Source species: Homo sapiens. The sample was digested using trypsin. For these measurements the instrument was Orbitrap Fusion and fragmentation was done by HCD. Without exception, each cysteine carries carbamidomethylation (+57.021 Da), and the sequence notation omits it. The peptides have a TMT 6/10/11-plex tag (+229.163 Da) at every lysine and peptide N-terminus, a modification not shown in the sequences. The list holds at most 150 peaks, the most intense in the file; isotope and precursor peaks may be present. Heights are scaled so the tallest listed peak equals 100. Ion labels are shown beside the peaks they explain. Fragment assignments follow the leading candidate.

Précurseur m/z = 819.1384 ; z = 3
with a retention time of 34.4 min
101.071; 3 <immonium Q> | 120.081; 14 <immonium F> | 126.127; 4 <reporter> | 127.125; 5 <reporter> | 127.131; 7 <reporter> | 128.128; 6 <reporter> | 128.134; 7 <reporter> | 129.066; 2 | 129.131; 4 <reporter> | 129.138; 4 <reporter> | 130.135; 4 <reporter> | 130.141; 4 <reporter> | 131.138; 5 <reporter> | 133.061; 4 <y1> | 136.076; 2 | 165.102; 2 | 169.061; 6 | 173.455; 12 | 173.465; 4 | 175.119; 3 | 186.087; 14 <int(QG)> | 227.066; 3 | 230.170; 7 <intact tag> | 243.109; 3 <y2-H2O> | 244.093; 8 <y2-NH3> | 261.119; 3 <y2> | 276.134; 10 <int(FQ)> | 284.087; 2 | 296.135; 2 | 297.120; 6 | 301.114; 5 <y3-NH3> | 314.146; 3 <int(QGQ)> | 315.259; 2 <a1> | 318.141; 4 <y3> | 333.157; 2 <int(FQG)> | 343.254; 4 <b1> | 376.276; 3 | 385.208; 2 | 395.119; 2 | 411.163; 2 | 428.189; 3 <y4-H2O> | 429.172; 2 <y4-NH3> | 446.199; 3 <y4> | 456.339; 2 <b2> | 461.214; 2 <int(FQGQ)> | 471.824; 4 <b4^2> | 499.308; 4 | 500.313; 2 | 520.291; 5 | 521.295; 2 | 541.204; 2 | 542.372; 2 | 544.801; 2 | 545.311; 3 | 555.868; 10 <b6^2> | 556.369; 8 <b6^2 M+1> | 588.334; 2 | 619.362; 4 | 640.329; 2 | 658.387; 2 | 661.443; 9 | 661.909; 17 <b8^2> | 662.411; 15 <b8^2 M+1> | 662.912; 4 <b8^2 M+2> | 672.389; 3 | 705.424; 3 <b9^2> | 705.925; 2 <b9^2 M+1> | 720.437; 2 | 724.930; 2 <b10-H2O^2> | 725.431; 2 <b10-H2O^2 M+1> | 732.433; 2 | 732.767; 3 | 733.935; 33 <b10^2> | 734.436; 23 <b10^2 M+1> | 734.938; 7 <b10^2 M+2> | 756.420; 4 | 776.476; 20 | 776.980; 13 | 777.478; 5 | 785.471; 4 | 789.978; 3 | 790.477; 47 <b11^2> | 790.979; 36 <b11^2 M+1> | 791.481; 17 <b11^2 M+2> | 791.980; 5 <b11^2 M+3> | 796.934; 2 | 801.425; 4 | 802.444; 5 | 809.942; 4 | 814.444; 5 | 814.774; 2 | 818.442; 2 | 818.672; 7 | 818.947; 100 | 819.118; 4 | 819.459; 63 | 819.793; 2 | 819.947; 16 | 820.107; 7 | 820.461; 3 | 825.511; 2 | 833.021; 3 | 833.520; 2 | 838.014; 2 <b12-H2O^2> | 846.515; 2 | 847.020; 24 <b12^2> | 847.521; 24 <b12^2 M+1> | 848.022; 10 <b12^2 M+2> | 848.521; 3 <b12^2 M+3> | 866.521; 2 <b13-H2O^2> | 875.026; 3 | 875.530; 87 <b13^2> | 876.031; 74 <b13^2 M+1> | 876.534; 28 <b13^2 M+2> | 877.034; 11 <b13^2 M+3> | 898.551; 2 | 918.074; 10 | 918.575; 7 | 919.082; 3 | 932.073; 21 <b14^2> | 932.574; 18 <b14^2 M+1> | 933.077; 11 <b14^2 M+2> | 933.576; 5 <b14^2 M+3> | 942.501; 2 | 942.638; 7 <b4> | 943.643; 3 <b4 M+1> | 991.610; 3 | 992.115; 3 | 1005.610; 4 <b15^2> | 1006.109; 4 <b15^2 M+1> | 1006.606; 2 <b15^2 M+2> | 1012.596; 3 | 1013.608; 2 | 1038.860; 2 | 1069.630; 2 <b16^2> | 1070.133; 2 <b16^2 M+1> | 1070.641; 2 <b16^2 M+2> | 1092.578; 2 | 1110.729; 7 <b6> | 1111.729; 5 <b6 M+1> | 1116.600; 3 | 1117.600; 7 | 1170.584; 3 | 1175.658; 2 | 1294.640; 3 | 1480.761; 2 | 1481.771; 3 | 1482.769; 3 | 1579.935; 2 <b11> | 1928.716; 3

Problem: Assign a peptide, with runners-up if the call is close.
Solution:
* LIKEPAPDSGLLGLFQGQN [very strong, 99%]

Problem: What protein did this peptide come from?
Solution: Isochorismatase domain-containing protein 2 (ISOC2, Q96AB3), residues 183 to 201.